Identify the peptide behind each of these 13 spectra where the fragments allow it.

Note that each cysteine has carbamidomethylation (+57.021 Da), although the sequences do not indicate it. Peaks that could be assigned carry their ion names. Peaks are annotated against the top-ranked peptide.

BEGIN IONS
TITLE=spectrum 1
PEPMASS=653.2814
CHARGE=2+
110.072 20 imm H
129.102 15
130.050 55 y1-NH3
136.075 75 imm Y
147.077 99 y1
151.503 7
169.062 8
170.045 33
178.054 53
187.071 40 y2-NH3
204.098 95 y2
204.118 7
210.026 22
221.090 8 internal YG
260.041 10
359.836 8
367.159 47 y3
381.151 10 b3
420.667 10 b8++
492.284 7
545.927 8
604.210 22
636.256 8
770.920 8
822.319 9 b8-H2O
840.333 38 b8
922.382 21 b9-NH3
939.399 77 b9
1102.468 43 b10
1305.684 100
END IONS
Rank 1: QDHPSSMGVYGQ
Match probability: 0.85
Other candidates: none close
Modifications: none
Error: +2.1 ppm
Source protein: RNA-binding protein EWS (EWSR1, Q01844)
Observed mass: 1304.548 Da
Specificity: one end was not made by the enzyme

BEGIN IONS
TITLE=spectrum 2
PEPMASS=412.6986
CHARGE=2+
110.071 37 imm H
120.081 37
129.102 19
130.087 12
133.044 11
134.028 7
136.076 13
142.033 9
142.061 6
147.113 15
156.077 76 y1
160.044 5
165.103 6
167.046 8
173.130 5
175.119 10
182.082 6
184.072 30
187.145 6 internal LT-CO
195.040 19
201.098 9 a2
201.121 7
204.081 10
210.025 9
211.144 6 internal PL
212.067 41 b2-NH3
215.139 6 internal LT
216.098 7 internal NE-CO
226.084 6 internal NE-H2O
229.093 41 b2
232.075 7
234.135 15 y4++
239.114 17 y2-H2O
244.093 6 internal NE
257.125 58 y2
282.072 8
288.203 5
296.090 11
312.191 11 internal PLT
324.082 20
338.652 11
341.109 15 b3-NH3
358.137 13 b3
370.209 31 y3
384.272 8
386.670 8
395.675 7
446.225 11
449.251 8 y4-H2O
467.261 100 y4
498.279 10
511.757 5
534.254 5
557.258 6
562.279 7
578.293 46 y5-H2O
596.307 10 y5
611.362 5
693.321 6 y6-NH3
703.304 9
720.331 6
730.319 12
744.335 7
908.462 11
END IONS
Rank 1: NNEPLTH
Match probability: 0.98
Other candidates: none close
Modifications: none
Error: +0.3 ppm
Source protein: ATP-dependent RNA helicase DHX30 (DHX30, Q7L2E3)
Observed mass: 823.383 Da
Specificity: one end was not made by the enzyme

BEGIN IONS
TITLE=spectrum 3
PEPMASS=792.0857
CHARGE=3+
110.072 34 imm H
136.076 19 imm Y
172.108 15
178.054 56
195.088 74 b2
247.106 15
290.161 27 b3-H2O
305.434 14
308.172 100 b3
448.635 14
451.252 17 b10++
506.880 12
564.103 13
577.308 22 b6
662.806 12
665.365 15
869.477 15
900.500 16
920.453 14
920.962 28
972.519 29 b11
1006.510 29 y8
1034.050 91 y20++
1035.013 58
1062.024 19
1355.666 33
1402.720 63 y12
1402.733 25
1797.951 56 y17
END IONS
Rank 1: HGIPATPGIGAPGNKPELYEEVK
Match probability: 0.90
Other candidates: none close
Modifications: none
Error: +1.0 ppm
Source protein: Vacuolar protein sorting-associated protein 28 homolog (VPS28, Q9UK41)
Observed mass: 2373.235 Da
Specificity: one end was not made by the enzyme

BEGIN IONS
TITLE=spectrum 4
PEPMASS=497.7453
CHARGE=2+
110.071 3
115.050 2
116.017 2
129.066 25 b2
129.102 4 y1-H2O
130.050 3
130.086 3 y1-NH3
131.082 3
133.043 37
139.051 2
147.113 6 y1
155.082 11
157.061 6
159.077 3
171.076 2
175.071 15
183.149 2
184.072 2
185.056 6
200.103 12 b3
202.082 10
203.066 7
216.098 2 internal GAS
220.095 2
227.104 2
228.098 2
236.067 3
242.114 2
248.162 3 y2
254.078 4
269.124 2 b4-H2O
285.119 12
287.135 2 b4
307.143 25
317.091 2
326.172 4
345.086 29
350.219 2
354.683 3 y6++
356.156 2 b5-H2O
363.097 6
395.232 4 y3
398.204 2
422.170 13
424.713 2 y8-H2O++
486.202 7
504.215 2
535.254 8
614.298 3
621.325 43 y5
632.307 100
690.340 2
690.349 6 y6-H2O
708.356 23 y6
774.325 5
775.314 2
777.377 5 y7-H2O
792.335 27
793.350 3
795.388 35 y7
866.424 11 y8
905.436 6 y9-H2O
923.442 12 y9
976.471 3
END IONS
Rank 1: AGASSPEFTK
Match probability: 0.99
Other candidates: none close
Modifications: none
Error: -0.7 ppm
Source protein: Protein FAM98A (FAM98A, Q8NCA5)
Observed mass: 993.476 Da
Specificity: one end was not made by the enzyme

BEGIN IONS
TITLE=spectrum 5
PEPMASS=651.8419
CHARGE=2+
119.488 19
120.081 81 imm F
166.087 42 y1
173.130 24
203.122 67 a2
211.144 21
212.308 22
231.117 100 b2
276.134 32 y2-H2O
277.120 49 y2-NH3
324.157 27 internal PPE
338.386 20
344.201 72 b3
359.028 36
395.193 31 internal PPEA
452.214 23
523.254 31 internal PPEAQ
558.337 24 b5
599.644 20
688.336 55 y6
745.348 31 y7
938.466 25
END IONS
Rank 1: MVIITGPPEAQF
Match probability: 0.90
Other candidates: none close
Modifications: none
Error: +0.2 ppm
Observed mass: 1301.669 Da
Specificity: one end was not made by the enzyme

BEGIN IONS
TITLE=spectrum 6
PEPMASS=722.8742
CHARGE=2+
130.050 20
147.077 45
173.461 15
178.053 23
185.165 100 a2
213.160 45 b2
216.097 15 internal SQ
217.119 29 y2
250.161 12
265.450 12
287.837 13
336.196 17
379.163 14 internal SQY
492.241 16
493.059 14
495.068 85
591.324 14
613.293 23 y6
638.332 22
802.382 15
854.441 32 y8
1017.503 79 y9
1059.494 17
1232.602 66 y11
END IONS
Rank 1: VISQYLQSTHAPT
Match probability: 0.90
Other candidates: none close
Modifications: none
Error: -1.3 ppm
Source protein: Poly [ADP-ribose] polymerase 2 (PARP2, Q9UGN5)
Observed mass: 1443.734 Da
Specificity: one end was not made by the enzyme

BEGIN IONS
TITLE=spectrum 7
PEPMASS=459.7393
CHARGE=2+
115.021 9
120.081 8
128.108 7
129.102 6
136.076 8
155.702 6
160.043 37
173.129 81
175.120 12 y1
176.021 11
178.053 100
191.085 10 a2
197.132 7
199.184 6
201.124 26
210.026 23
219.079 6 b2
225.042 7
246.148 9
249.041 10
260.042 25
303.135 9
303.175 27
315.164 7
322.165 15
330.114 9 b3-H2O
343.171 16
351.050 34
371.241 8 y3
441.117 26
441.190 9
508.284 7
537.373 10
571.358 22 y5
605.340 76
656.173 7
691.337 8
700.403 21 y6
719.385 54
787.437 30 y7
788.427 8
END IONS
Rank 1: MSELSPVR
Match probability: 0.80
Other candidates: none close
Observed mass: 917.464 Da

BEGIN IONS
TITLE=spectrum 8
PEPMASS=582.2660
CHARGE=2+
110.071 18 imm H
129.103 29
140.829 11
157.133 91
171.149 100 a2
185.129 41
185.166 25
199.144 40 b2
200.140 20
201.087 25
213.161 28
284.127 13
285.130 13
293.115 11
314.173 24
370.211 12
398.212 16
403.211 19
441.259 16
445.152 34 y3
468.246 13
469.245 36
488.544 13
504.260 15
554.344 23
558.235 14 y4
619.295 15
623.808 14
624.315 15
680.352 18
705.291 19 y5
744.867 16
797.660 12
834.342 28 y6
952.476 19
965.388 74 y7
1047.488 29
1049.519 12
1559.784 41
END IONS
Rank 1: VVMEFLHEC
Match probability: 0.99
Other candidates: none close
Modifications: only the fixed ones
Error: +2.0 ppm
Source protein: DBIRD complex subunit ZNF326 (ZNF326, Q5BKZ1)
Observed mass: 1162.517 Da
Specificity: one end was not made by the enzyme

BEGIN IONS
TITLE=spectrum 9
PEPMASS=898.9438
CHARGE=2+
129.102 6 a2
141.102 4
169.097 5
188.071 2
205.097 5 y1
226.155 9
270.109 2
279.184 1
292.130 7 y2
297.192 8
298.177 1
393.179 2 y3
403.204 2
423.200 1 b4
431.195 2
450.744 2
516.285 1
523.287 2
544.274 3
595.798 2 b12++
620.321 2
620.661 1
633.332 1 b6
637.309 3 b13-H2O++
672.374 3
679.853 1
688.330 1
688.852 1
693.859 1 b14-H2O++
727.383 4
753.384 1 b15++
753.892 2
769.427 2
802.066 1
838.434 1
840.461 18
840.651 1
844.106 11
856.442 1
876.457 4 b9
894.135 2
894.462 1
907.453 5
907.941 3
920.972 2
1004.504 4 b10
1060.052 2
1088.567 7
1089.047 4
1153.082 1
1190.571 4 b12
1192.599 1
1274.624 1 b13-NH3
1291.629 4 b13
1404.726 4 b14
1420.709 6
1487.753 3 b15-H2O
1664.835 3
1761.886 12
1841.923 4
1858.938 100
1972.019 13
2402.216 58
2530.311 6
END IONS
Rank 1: GVEHPLSGVQGETLTSW
Match probability: 0.90
Other candidates: none close
Modifications: none
Error: -0.6 ppm
Source protein: ATPase family AAA domain-containing protein 3B (ATAD3B, Q5T9A4)
Observed mass: 1795.873 Da
Specificity: one end was not made by the enzyme

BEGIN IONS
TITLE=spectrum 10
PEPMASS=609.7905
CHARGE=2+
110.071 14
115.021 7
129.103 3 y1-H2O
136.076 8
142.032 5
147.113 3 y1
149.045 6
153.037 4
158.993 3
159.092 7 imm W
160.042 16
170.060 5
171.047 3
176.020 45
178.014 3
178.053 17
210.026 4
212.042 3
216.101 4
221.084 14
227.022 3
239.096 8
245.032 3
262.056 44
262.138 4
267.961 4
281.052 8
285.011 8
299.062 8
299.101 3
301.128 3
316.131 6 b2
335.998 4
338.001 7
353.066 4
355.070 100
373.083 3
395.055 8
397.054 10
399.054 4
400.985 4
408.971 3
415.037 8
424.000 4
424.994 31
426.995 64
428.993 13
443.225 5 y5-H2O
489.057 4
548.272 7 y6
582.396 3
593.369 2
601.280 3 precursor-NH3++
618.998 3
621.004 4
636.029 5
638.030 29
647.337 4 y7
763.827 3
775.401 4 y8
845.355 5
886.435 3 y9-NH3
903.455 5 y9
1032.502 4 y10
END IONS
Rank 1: WEQQVSAADGK
Match probability: 0.85
Other candidates: none close
Modifications: none
Error: -1.0 ppm
Source protein: BCL-6 corepressor (BCOR, Q6W2J9)
Observed mass: 1217.566 Da

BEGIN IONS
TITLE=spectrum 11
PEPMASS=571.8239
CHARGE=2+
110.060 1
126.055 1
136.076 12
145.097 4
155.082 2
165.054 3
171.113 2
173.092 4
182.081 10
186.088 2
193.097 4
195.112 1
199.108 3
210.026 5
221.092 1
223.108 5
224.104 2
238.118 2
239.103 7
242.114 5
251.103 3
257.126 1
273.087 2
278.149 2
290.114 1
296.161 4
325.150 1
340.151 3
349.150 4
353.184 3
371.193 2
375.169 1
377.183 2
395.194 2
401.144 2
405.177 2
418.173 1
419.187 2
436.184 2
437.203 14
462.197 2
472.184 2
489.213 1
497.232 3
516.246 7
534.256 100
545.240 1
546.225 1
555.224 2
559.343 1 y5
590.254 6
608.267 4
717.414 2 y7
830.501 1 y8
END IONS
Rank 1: SPQLSAPITTK
Match probability: 0.55
Other candidates: none close
Observed mass: 1141.633 Da

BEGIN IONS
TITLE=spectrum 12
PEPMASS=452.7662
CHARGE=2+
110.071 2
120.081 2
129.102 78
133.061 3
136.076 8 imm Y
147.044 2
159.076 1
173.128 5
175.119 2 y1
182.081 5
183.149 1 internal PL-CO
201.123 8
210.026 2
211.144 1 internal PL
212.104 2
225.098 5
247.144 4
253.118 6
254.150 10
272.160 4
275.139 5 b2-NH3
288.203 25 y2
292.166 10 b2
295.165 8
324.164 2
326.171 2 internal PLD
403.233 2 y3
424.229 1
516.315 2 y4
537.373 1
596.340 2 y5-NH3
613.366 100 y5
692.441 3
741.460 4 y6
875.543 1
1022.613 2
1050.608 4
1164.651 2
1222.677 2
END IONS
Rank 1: YKPLDLR
Match probability: 0.99
Other candidates: none close
Modifications: none
Error: +0.0 ppm
Source protein: Large ribosomal subunit protein uL29 (RPL35, P42766)
Observed mass: 903.518 Da

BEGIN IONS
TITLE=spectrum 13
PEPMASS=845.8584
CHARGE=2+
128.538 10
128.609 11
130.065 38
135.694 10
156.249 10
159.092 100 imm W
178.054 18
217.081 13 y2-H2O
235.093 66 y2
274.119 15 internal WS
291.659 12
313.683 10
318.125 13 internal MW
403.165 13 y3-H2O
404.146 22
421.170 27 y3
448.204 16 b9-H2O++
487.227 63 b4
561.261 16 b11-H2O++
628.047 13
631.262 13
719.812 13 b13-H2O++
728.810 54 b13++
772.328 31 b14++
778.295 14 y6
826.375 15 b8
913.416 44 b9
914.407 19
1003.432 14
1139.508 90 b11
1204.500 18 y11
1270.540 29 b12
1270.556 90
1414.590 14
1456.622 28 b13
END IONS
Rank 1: DNTRPGANSPEMWSE
Match probability: 0.99
Other candidates: none close
Modifications: none
Error: -1.8 ppm
Source protein: ATP-dependent RNA helicase DDX1 (DDX1, Q92499)
Observed mass: 1689.702 Da
Specificity: one end was not made by the enzyme

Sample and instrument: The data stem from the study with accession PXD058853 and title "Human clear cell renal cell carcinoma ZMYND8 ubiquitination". The sample originates from Homo sapiens. The sample was digested using trypsin. MS used: LTQ Orbitrap Elite. Fragments with a clear isotope pattern were recalculated as singly charged ions.